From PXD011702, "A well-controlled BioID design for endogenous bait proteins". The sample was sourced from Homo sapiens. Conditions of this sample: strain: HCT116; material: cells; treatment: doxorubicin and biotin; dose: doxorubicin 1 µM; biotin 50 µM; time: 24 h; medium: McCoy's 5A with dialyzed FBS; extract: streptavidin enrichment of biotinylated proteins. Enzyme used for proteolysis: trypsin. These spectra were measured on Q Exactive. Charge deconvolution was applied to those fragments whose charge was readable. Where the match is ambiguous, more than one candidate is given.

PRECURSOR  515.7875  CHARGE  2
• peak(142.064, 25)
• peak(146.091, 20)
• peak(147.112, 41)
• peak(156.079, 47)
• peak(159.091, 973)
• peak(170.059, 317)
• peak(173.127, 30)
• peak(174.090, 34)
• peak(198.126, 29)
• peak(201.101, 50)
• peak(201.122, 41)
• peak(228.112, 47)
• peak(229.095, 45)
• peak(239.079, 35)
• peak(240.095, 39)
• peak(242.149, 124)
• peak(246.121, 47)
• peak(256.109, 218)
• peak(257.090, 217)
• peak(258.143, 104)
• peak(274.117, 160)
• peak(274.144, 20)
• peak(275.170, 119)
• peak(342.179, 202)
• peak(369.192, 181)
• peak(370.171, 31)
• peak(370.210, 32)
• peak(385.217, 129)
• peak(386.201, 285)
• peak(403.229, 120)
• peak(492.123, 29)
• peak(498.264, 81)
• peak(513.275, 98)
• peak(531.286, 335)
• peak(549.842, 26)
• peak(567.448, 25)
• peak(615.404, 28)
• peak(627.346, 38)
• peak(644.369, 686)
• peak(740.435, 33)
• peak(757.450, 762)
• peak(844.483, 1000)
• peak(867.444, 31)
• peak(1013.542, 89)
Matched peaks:
147.112 y1 +K
275.170 y2 +Q
403.229 y3 +Q
531.286 y4 +Q
644.369 y5 +L
757.450 y6 +L
844.483 y7 +S
274.117 b2 +WS
258.143 y2-NH3
385.217 y3-H2O
386.201 y3-NH3
513.275 y4-H2O
627.346 y5-NH3
256.109 b2-H2O
369.192 b3-H2O
246.121 a2
173.127 int. SL-CO
201.122 int. SL
242.149 int. LQ
498.264 int. LQQQ
159.091 imm(W)
Possible identities:
- WSLLQQQK	0.99
Molecular formula: C47H75N13O13
Error: -0.3 ppm
Cleavages seen: 7 of 7
Residues whose order the peaks leave open: none